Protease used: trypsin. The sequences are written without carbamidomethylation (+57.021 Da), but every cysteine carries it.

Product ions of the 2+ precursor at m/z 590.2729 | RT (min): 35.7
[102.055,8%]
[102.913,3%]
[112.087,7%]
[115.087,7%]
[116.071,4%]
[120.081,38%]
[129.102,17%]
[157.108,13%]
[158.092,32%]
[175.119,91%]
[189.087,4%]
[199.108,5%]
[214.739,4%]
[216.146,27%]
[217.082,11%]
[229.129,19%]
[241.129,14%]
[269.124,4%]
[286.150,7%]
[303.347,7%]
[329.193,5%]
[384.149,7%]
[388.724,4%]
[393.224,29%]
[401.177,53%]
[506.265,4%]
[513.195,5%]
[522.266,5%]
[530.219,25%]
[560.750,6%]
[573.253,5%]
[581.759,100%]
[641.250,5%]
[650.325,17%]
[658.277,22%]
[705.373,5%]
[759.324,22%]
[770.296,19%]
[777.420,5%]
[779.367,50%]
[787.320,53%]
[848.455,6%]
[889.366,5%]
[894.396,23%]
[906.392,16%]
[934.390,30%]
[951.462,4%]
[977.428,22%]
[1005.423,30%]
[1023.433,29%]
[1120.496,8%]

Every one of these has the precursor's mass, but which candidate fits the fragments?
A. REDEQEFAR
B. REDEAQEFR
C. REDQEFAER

Option A.

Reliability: very strong
What each peak is: precursor-NH3 2+ at 581.759 | y1 at 175.119 | b6 at 787.320 | b3 at 401.177 | y6 at 779.367 | imm. F at 120.081 | y1-NH3 at 158.092 | b7 at 934.390 | b8 at 1005.423 | y3 at 393.224 | y8 at 1023.433 | b4 at 530.219 | y7 at 894.396 | a8 at 977.428 | a6 at 759.324 | b5 at 658.277 | y2-NH3 at 229.129 | b6-NH3 at 770.296 | y5 at 650.325 | a7 at 906.392 | y1-H2O at 157.108 | imm. E at 102.055 | b3-NH3 at 384.149 | imm. R-NH3 at 112.087 | b2 at 286.150 | y4 at 522.266 | b5-NH3 at 641.250 | b4-NH3 at 513.195 | b2-NH3 at 269.124